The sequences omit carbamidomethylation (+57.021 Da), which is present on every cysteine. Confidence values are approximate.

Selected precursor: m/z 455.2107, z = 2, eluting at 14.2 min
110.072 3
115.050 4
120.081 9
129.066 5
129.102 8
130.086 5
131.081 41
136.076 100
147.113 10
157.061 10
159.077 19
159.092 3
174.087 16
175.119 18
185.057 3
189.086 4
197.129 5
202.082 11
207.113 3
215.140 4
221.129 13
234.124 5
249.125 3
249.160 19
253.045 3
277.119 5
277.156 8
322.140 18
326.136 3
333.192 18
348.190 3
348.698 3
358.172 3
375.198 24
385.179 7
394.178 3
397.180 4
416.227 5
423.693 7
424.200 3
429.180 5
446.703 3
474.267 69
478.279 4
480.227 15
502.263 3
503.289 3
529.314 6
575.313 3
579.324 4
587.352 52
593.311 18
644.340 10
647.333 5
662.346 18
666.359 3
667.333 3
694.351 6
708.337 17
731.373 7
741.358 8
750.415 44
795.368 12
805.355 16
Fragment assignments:
* 147.113 = y(1) +K
* 333.192 = y(2) +W
* 480.227 = y(3) +M(+15.99)
* 593.311 = y(4) +L
* 708.337 = y(5) +D
* 795.368 = y(6) +S
* 202.082 = b(2) +NS
* 129.102 = y(1)-H2O
* 130.086 = y(1)-NH3
* 416.227 = y(3)-CH4SO
* 529.314 = y(4)-CH4SO
* 644.340 = y(5)-CH4SO
* 731.373 = y(6)-CH4SO
* 185.057 = b(2)-NH3
* 174.087 = a(2)
* 159.092 = imm. W
Peptide: NSDLM(+15.99)WK [99%]
PTMs: oxidation on M5 | Chemical formula: C39H60N10O13S | Error: +0.7 ppm | Matched intensity: 21% | Cleavages seen: 6 of 6 | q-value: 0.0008 | Stretches of unproven order: none

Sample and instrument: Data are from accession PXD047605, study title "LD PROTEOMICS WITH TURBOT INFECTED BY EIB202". Organism: Scophthalmus maximus. Conditions of this sample: material: liver lipid droplets; time: 48 hours post-injection; treatment: PBS injection (control). Proteins were subjected to digestion with trypsin. Data were collected with HCD fragmentation on Q Exactive HF.